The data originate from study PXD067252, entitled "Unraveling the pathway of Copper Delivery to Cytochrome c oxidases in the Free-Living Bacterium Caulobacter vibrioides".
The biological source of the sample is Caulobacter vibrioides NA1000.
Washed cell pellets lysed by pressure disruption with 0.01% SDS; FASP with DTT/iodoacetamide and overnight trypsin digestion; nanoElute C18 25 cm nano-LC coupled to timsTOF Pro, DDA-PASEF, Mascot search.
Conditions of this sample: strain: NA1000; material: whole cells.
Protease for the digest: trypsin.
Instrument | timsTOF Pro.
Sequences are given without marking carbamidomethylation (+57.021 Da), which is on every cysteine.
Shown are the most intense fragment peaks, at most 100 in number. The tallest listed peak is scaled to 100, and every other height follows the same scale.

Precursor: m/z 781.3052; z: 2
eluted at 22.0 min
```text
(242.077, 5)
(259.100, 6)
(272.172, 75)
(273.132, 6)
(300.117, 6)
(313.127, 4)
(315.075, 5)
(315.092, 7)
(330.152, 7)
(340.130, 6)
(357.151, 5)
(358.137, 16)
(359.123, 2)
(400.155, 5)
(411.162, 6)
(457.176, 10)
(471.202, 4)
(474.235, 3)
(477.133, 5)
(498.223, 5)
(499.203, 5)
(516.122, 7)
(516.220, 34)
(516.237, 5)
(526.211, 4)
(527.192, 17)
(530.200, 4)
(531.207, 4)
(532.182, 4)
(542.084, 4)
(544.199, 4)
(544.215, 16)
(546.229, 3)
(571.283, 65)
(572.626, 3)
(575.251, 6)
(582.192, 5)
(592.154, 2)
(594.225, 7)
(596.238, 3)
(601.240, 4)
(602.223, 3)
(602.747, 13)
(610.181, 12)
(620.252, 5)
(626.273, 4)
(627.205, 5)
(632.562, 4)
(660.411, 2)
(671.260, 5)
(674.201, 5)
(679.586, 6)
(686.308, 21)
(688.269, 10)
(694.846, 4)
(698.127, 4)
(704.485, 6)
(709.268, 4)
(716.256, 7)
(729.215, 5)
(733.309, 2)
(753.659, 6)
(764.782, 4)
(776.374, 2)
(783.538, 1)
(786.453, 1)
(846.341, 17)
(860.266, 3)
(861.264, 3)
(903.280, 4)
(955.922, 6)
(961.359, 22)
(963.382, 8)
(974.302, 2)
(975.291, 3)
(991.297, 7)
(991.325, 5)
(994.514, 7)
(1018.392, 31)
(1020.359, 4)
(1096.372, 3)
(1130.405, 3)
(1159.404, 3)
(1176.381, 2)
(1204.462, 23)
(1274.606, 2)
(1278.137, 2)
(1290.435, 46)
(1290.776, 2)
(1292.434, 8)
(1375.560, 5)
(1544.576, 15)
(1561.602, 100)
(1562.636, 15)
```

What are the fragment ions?
y2 (272.172), internal DPS (300.117), b4-18 (340.130), b4 (358.137), y4 (474.235), a5 (516.220), b5-18 (526.211), b5-17 (527.192), b5 (544.215), y5 (571.283), y10-17^2 (594.225), b6 (601.240), y10^2 (602.747), y6 (686.308), y12^2 (688.269), b7 (716.256), y7 (846.341), y8 (961.359), b9-17 (974.302), b9 (991.325), y9 (1018.392), y10 (1204.462), b12 (1290.435), y12 (1375.560), p (1561.602)

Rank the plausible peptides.
ADGNWGDCDPSDPR (prob. 0.99)

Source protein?
Metal-dependent hydrolase (CCNA_01897, A0A0H3C7N9), residues 21 to 34.

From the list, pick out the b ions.
b4, b5, b6, b7, b9 and b12.

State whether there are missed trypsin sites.
The peptide contains none.

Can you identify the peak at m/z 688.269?
The peak at m/z 688.269 is the ion y12^2, which here means the last 12 residues (GNWGDCDPSDPR), charge 2+.